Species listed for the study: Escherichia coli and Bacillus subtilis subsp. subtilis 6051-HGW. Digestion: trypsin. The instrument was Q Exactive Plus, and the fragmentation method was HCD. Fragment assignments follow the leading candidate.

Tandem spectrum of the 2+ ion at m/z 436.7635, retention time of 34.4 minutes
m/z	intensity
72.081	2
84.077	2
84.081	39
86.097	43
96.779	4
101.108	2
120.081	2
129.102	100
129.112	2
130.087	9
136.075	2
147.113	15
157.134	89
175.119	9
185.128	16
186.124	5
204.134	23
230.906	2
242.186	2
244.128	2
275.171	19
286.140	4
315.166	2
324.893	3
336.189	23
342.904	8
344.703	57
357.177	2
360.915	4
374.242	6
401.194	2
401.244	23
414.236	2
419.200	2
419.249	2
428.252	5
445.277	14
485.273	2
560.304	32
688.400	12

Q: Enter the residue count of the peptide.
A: The peptide has 9 residues.

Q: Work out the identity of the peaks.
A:
| m/z | ion |
|---|---|
| 147.113 | y1+ |
| 204.134 | y2+ |
| 275.171 | y3+ |
| 374.242 | y4+ |
| 445.277 | y5+ |
| 560.304 | y6+ |
| 688.400 | y7+ |
| 344.703 | y7++ |
| 401.244 | y8++ |
| 185.128 | b2+ |
| 428.252 | b4+ |
| 129.102 | y1-H2O+ |
| 130.087 | y1-NH3+ |
| 186.124 | y2-H2O+ |
| 336.189 | y7-NH3++ |
| 157.134 | a2+ |
| 242.186 | LK internal |
| 244.128 | KD internal |
| 286.140 | DAV internal |
| 315.166 | KDA internal |
| 357.177 | DAVA internal |
| 414.236 | KDAV internal |
| 72.081 | immonium V |
| 84.081 | immonium K-NH3 |
| 86.097 | immonium L/I |
| 101.108 | immonium K |

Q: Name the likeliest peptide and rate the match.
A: ALKDAVAGK [99%]

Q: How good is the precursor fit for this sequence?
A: The calculated m/z equals 436.7636; accordingly, the error equals -0.3 ppm.

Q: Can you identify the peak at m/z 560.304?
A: m/z 560.304 represents y6+, namely the last 6 residues (DAVAGK), charge 1+.